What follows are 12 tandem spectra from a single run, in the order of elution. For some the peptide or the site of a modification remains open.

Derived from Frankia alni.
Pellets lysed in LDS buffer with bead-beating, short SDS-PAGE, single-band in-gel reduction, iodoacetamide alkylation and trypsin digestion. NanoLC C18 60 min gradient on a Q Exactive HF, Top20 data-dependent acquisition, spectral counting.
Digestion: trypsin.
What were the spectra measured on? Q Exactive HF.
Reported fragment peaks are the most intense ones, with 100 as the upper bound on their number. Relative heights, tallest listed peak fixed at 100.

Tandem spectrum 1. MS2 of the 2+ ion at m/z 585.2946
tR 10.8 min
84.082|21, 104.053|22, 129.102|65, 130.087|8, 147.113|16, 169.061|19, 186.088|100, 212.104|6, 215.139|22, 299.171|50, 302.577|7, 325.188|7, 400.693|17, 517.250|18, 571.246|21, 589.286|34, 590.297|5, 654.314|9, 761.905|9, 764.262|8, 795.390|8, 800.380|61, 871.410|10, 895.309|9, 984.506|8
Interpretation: GQLAPNPHAHQ
Estimated probability: 90%
Error: +0.8 ppm
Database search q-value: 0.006
Protein's organism: Frankia alni
Measured neutral mass: 1168.575 Da
Peak labels: b2-NH3+ 169.061; b2+ 186.088; internal-PN 212.104; b3+ 299.171; y7++ 400.693; internal-PNPHA 517.250; y5+ 589.286; internal-PNPHAH 654.314; y7+ 800.380; y8+ 871.410; y9+ 984.506

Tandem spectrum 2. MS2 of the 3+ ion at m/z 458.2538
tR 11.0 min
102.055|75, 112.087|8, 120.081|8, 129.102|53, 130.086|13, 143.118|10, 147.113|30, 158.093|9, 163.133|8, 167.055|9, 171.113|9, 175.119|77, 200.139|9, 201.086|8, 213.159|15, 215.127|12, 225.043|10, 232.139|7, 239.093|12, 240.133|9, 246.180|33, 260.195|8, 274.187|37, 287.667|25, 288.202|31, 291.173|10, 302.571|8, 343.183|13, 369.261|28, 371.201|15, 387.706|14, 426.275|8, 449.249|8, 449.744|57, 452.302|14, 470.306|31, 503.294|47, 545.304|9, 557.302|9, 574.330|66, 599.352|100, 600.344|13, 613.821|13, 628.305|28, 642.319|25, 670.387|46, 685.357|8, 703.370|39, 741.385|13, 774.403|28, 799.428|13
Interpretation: RIVTEAEAAREK
Estimated probability: 90%
Error: -5.4 ppm
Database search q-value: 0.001
Protein's organism: Frankia alni
Measured neutral mass: 1371.740 Da
Peak labels: immonium E 102.055; immonium R-NH3 112.087; y1-H2O+ 129.102; y1-NH3+ 130.086; y1+ 147.113; internal-EA 201.086; internal-IV 213.159; y5++ 287.667; b5-H2O++ 291.173; y6-H2O++ 343.183; b3+ 369.261; y7++ 387.706; b4-H2O+ 452.302; b4+ 470.306; y4+ 503.294; y5-NH3+ 557.302; y5+ 574.330; b5+ 599.352; b11++ 613.821; b6+ 670.387; y6-H2O+ 685.357; y6+ 703.370; y7+ 774.403; b7+ 799.428

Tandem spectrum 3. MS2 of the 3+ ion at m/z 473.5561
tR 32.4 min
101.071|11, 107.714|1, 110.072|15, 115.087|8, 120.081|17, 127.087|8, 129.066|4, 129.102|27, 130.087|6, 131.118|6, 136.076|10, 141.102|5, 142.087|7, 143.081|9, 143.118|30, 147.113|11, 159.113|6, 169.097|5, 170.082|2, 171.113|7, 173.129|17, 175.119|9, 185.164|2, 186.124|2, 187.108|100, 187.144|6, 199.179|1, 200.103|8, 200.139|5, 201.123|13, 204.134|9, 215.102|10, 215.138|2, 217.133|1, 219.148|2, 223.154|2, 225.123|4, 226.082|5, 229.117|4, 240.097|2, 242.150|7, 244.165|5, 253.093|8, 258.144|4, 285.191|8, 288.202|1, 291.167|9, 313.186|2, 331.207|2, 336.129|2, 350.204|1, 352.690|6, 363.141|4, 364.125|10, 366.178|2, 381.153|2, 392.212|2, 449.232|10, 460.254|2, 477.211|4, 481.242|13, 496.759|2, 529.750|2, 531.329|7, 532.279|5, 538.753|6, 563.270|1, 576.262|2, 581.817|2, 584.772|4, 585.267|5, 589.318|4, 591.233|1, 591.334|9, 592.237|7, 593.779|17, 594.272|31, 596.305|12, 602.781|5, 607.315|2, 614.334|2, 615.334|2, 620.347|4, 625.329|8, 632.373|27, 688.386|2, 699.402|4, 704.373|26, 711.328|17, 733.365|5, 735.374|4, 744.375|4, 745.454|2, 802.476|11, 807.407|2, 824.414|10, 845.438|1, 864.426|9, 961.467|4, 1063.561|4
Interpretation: no confident match
Measured neutral mass: 1417.646 Da

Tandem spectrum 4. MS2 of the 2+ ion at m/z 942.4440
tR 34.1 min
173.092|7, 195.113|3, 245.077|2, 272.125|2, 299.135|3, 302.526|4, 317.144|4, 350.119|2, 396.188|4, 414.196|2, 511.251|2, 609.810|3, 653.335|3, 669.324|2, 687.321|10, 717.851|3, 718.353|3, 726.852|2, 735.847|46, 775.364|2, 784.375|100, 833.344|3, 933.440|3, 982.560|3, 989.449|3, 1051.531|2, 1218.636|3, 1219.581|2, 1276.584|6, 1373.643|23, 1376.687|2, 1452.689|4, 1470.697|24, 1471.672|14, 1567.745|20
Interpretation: ATGSPPPGMVRPEVSASED
Estimated probability: 99%
Error: +0.2 ppm
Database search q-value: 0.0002
Protein's organism: Frankia alni
Measured neutral mass: 1882.873 Da
Peak labels: b2+ 173.092; internal-PP 195.113; y2-H2O+ 245.077; b4-H2O+ 299.135; b4+ 317.144; y3+ 350.119; b5-H2O+ 396.188; b5+ 414.196; b6+ 511.251; y13++ 687.321; y14-H2O++ 726.852; y14++ 735.847; y15-H2O++ 775.364; y15++ 784.375; y8+ 833.344; precursor-H2O++ 933.440; y9+ 989.449; b11+ 1051.531; y11+ 1219.581; y12+ 1276.584; y13+ 1373.643; b14+ 1376.687; y14-H2O+ 1452.689; y14+ 1470.697; y15+ 1567.745

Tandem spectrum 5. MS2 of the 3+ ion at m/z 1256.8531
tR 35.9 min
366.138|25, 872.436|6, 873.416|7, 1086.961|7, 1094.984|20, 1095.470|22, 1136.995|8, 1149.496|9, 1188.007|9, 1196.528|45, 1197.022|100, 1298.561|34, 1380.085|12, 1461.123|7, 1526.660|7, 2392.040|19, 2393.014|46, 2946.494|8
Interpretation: not identified
Measured neutral mass: 3767.537 Da

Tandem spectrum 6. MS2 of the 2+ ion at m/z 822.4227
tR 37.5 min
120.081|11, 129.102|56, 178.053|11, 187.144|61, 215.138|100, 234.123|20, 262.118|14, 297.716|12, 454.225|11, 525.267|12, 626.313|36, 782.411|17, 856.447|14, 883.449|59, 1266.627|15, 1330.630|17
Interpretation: TLVSNM(+15.99)VTGVTAGYSK
Estimated probability: 90%
Error: +4.4 ppm
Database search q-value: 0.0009
Protein's organism: Frankia alni
Measured neutral mass: 1642.831 Da
Peak labels: y1-H2O+ 129.102; a2+ 187.144; b2+ 215.138; y4+ 454.225; y5+ 525.267; y6+ 626.313; y8+ 782.411; y9+ 883.449; y13-CH4SO+ 1266.627; y13+ 1330.630

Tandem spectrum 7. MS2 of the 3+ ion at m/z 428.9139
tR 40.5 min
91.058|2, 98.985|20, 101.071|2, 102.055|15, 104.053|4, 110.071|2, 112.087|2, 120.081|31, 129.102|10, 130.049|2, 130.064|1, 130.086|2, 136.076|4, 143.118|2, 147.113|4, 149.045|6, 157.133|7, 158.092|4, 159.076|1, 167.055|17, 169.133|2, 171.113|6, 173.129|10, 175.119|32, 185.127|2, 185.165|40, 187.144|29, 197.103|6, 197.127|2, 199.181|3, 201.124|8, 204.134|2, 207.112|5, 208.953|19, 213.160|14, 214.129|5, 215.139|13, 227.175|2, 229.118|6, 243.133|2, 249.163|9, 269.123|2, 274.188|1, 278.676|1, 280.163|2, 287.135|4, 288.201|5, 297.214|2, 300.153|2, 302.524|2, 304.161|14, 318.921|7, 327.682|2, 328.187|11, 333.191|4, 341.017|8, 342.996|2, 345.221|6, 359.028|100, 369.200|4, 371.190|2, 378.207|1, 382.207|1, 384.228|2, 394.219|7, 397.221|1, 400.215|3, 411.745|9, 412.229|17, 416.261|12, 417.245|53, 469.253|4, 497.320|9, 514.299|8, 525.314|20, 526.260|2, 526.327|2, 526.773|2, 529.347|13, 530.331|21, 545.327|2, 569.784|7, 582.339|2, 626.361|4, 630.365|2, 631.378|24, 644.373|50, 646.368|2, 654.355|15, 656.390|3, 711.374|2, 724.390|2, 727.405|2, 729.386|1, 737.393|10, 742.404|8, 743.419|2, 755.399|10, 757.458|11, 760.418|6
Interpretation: GRPTLETILER
Estimated probability: 99%
Error: +0.1 ppm
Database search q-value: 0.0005
Protein's organism: Frankia alni
Measured neutral mass: 1283.720 Da
Peak labels: immonium E 102.055; immonium R-NH3 112.087; y1-NH3+ 158.092; y1+ 175.119; b2-NH3+ 197.103; b2+ 214.129; y2-NH3+ 287.135; y2+ 304.161; b6++ 327.682; b7-H2O++ 369.200; b7++ 378.207; b4-H2O+ 394.219; y3-NH3+ 400.215; b4+ 412.229; y3+ 417.245; a5+ 497.320; b5+ 525.314; y4+ 530.331; a6+ 626.361; y5+ 631.378; b6+ 654.355; a7+ 727.405; b7-H2O+ 737.393; y6-H2O+ 742.404; b7+ 755.399; y6+ 760.418

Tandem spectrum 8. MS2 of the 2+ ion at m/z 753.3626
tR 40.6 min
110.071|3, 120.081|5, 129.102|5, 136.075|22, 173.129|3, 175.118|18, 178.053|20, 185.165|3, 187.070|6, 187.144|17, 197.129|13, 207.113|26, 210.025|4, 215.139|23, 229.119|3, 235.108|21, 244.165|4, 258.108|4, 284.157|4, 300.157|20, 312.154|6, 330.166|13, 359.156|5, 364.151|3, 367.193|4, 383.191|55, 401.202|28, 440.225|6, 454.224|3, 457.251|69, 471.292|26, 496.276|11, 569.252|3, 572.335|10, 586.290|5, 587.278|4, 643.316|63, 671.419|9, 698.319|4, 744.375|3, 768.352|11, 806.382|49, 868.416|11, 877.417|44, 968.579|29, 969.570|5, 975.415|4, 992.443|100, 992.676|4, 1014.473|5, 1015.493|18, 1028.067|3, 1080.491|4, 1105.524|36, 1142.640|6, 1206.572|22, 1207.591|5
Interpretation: ADLTIDAYGEPANR
Estimated probability: 99%
Error: -3.4 ppm
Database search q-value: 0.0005
Protein's organism: Frankia alni
Measured neutral mass: 1504.711 Da
Peak labels: immonium Y 136.075; y1+ 175.118; b2+ 187.070; internal-LT-CO 187.144; internal-LT-H2O 197.129; internal-LT 215.139; internal-DL 229.119; b3+ 300.157; internal-DLT-H2O 312.154; internal-DLT 330.166; b4-H2O+ 383.191; b4+ 401.202; y4-NH3+ 440.225; y4+ 457.251; b5-H2O+ 496.276; y5+ 586.290; y6+ 643.316; y7+ 806.382; y8+ 877.417; y9-NH3+ 975.415; y9+ 992.443; y10+ 1105.524; y11+ 1206.572
Likely also present: YAESSPSIVTPLNK (2+, m/z 753.40): b2+ 235.108; b3+ 364.151; y4+ 471.292; y5+ 572.335; y9+ 968.579; y11+ 1142.640

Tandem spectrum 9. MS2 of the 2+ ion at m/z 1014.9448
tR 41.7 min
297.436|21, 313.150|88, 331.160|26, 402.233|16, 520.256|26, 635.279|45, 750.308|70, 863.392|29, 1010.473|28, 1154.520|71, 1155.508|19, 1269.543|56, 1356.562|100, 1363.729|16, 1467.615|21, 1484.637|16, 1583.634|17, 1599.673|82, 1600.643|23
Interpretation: unassigned
Measured neutral mass: 2027.875 Da

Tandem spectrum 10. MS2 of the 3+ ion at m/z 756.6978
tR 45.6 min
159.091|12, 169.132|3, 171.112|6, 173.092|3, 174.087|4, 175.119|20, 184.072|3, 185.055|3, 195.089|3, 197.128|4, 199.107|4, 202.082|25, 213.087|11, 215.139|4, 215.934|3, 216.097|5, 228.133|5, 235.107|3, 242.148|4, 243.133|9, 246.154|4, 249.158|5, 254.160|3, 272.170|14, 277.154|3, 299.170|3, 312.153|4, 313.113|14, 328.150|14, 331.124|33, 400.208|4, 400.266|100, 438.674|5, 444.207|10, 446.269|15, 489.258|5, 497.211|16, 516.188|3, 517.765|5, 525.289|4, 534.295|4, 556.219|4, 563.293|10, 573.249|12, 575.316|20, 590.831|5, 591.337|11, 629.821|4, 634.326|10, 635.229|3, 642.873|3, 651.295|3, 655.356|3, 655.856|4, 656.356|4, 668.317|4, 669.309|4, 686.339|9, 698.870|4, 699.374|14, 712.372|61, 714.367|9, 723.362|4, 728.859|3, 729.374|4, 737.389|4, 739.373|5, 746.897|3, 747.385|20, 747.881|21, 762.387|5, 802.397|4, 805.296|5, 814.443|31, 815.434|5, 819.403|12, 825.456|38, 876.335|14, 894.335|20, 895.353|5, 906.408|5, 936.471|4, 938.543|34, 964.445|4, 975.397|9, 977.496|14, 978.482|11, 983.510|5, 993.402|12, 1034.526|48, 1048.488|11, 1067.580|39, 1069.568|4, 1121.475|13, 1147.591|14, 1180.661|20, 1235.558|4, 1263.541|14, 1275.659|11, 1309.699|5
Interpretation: TPDSDGYSAVQLGYGEIDPRK
Estimated probability: 90%
Error: +0.4 ppm
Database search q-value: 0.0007
Protein's organism: Frankia alni
Measured neutral mass: 2267.072 Da
Peak labels: a2+ 171.112; b2+ 199.107; internal-AVQ 299.170; y3+ 400.266; y8++ 489.258; b5+ 516.188; y9++ 517.765; y11-NH3++ 629.821; internal-PDSDGY 635.229; b8-H2O+ 805.296; y7+ 814.443; b9-H2O+ 876.335; b9+ 894.335; b10-H2O+ 975.397; y8+ 977.496; b10+ 993.402; y9+ 1034.526; b11+ 1121.475; y10+ 1147.591; y11+ 1275.659

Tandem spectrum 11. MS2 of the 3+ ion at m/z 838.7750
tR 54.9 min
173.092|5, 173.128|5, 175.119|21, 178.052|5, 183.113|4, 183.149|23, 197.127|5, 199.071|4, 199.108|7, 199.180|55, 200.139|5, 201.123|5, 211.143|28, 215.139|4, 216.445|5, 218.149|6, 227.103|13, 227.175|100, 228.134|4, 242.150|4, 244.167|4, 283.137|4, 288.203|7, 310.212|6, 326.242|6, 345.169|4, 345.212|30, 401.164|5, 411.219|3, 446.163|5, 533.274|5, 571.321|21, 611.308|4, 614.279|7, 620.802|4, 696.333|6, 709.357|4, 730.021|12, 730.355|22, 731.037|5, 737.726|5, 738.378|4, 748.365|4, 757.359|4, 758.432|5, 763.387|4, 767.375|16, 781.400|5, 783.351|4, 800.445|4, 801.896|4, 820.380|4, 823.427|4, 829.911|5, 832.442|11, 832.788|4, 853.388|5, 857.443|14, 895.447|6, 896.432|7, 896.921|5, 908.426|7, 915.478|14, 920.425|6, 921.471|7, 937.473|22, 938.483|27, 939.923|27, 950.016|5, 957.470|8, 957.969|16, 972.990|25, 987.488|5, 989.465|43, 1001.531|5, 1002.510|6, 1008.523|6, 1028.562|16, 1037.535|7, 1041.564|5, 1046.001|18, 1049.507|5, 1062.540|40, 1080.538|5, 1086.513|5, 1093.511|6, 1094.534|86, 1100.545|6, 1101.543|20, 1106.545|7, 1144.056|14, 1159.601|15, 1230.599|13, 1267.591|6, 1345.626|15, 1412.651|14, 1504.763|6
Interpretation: none found
Measured neutral mass: 2513.303 Da

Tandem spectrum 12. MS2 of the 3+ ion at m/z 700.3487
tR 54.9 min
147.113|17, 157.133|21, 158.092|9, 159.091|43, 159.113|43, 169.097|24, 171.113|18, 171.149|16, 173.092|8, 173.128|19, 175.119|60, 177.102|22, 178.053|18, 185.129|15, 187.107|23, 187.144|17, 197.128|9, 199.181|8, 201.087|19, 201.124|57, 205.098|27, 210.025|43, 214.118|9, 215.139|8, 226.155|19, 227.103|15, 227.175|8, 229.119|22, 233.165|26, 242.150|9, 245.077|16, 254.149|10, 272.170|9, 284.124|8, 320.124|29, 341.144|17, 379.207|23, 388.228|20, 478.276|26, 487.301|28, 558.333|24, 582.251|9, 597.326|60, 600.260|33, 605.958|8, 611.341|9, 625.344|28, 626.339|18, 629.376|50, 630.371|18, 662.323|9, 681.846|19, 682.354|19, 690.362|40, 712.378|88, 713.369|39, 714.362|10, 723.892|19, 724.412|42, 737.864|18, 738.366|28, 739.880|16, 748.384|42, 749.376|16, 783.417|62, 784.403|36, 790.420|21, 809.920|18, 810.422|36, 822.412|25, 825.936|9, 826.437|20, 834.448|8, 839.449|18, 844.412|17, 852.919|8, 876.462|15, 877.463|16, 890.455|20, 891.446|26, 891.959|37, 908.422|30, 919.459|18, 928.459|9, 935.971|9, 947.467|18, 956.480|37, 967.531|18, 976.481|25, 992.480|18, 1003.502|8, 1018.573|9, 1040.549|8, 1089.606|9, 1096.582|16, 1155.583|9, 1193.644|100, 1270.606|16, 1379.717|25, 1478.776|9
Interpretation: FGDEATVWPEKDLWHLR
Estimated probability: 99%
Error: -1.4 ppm
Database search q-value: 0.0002
Protein's organism: Frankia alni
Measured neutral mass: 2098.024 Da
Peak labels: y1-NH3+ 158.092; immonium W 159.091; y1+ 175.119; a2+ 177.102; b2+ 205.098; b3+ 320.124; y9++ 597.326; y4+ 611.341; y10-NH3++ 681.846; y10++ 690.362; y5+ 724.412; y12++ 790.420; y6-NH3+ 822.412; y13++ 825.936; y6+ 839.449; y14++ 890.455; y7+ 967.531; y16++ 976.481; y8+ 1096.582; y9+ 1193.644; y10+ 1379.717; y11+ 1478.776